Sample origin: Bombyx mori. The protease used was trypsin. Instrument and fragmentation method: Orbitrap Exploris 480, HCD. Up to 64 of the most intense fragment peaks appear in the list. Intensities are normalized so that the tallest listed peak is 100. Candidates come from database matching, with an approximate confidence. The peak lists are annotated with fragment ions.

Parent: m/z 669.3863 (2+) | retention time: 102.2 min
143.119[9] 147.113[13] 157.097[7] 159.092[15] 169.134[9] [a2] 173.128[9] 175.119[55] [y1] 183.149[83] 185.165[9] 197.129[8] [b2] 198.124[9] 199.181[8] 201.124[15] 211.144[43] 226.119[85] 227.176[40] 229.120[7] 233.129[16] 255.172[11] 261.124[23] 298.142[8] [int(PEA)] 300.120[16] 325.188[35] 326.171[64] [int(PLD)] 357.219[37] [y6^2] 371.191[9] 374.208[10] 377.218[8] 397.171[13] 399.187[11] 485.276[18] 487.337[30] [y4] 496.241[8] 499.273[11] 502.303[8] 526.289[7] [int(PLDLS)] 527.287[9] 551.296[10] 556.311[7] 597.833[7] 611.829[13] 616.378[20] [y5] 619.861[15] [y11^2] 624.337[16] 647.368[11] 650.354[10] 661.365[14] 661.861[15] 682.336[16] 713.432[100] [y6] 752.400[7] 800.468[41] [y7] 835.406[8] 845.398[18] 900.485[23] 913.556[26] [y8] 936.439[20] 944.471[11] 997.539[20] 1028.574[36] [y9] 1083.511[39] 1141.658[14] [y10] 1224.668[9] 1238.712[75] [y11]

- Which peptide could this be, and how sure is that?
    VPLDLSPEAIKR | probable

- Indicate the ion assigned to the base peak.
  At m/z 713.432 the ion is y6, which denotes the last 6 residues (PEAIKR), charge 1+.

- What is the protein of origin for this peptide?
  Pyruvate carboxylase (A0A8R1WHX8), residues 535 to 546.